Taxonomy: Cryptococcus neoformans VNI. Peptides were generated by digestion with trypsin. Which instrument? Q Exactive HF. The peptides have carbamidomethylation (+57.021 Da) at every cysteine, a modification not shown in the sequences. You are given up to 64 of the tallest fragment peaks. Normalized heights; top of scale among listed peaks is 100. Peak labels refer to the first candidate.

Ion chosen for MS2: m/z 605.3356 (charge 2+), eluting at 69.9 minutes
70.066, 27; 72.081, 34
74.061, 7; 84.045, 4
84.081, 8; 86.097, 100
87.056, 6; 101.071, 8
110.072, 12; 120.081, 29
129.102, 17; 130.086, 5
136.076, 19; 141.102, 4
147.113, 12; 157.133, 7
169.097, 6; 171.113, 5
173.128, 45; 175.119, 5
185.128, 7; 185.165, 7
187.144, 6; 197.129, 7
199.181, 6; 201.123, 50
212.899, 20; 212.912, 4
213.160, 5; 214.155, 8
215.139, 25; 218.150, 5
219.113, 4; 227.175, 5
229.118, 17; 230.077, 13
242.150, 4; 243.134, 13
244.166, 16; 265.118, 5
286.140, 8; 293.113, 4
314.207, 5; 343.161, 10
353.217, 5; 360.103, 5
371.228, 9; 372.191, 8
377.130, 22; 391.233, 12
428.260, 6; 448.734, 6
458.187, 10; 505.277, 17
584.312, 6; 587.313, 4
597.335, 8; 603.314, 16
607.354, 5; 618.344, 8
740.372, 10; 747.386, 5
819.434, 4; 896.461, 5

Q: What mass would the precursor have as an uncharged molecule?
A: 1208.657 Da, i.e. (m/z − 1.00728) × 2.

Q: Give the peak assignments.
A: y1 +K 147.11 | y2 +P 244.17 | y3 +F 391.23 | y5 +PD 603.31 | y6 +H 740.37 | y8 +GV 896.46 | y8^2 448.73 | y9^2 +L 505.28 | b2 +SL 201.12 | b3 +L 314.21 | b4 +G 371.23 | b6 +VH 607.35 | b8 +PD 819.43 | y1-H2O 129.10 | y1-NH3 130.09 | b4-H2O 353.22 | a2 173.13 | internal LG 171.11 | internal LL-CO 199.18 | internal LL 227.18 | imm P 70.07 | imm V 72.08 | imm K-NH3 84.08 | imm L/I 86.10 | imm H 110.07 | imm F 120.08

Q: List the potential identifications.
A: SLLGVHPDFPK
ID confidence: 99%

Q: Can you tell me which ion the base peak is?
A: Ion imm L/I is the peak at m/z 86.097: the immonium ion of leucine or isoleucine.